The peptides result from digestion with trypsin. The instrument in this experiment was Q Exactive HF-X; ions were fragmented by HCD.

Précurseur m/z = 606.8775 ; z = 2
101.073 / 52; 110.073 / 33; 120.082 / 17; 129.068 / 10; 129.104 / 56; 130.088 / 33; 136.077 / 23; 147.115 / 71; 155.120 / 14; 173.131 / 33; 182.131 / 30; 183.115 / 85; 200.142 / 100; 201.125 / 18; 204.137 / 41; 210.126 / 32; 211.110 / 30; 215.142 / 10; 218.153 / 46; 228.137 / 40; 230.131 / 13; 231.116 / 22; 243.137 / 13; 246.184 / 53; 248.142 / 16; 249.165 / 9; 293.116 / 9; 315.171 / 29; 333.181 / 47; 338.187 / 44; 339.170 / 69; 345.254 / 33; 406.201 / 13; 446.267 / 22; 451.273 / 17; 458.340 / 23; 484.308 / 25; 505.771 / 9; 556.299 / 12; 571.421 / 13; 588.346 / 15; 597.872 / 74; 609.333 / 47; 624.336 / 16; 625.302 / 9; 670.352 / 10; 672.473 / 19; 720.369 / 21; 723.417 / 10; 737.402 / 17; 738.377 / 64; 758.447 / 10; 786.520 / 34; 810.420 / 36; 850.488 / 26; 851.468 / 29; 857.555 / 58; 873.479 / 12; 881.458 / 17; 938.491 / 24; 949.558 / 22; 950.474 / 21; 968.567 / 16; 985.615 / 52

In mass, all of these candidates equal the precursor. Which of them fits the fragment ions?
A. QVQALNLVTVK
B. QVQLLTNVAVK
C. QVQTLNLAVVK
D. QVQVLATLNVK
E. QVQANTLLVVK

QVQANTLLVVK, option E. Series b and y, matched ions: 6 for A, 5 for B, 6 for C, 5 for D and 10 for E.

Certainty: 0.99
Explained peaks: 147.115 y1; 246.184 y2; 345.254 y3; 458.340 y4; 571.421 y5; 672.473 y6; 786.520 y7; 857.555 y8; 985.615 y9; 228.137 b2; 129.104 y1-H2O; 130.088 y1-NH3; 484.308 y9-H2O 2+; 210.126 b2-H2O; 211.110 b2-NH3; 338.187 b3-H2O; 339.170 b3-NH3; 625.302 b6-NH3; 737.402 b7-H2O; 850.488 b8-H2O; 851.468 b8-NH3; 949.558 b9-H2O; 101.073 a1; 200.142 a2; 597.872 precursor-H2O 2+; 215.142 int. TL
Apparently also in the isolation window: LSHISTGGGASLEYLEGK (3+, m/z 606.99): 201.125 b2; 204.137 y2; 333.181 y3; 446.267 y4; 451.273 b4; 609.333 y5; 738.377 y6; 810.420 b9; 881.458 b10; 938.491 y8